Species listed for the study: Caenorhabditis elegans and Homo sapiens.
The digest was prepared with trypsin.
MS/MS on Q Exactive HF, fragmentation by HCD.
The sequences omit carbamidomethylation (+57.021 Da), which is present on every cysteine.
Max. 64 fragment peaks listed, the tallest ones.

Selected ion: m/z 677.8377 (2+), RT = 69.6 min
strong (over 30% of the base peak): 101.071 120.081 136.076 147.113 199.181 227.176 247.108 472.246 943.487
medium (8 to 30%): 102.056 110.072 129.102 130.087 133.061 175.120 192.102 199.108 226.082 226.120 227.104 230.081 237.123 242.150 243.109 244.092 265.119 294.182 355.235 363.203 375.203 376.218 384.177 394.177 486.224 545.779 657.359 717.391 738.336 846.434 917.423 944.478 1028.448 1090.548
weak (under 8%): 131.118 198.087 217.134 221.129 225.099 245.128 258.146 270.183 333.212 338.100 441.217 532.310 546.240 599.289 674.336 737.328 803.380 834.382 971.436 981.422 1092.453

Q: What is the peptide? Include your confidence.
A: {"YTFPEGQGAASVK": "very strong"}

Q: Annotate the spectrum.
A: 147.113 is y1+; 333.212 is y3+; 532.310 is y6+; 717.391 is y8+; 846.434 is y9+; 943.487 is y10+; 472.246 is y10++; 1090.548 is y11+; 545.779 is y11++; 265.119 is b2+; 129.102 is y1-H2O+; 130.087 is y1-NH3+; 258.146 is y6-NH3++; 247.108 is b2-H2O+; 394.177 is b3-H2O+; 237.123 is a2+; 199.108 is int. PE-CO; 217.134 is int. FP-CO; 227.104 is int. PE; 243.109 is int. GQG; 245.128 is int. FP; 101.071 is immonium Q; 102.056 is immonium E; 120.081 is immonium F; 136.076 is immonium Y

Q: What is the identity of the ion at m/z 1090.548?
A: m/z 1090.548 is identified as y11+, representing the last 11 residues (FPEGQGAASVK), charge 1+.

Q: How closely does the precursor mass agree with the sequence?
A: The calculated m/z comes out at 677.8355, for an error of +3.2 ppm.